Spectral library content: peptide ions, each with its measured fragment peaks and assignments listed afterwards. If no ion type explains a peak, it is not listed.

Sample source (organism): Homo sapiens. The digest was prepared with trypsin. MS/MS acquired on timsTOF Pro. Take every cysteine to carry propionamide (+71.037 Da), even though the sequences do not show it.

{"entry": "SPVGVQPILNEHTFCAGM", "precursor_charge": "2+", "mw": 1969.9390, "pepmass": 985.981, "mz_array": [341.180, 353.220, 412.256, 440.252, 452.158, 550.301, 568.310, 665.364, 686.872, 693.318, 702.331, 757.339, 778.444, 844.400, 882.941, 893.941, 911.452, 942.460, 966.371, 977.472, 1080.416, 1403.646, 1404.655, 1519.778], "intensity_array": [108, 104, 165, 212, 128, 262, 999, 121, 71, 77, 61, 56, 157, 62, 116, 57, 88, 104, 62, 139, 54, 360, 428, 63], "label": ["b4", "int(PVGV)", "a5", "b5", "y4", "b6-H2O", "b6", "b7", "b13^2+", "y12-H2O^2+", "y12^2+", "y13-H2O^2+", "b8", "y15^2+", "b16^2+", "y16^2+", "b17^2+", "y17^2+", "y8", "precursor-NH3^2+", "y9", "y12", "y12 isotope", "b14"]}
Estimated confidence: confident, 99%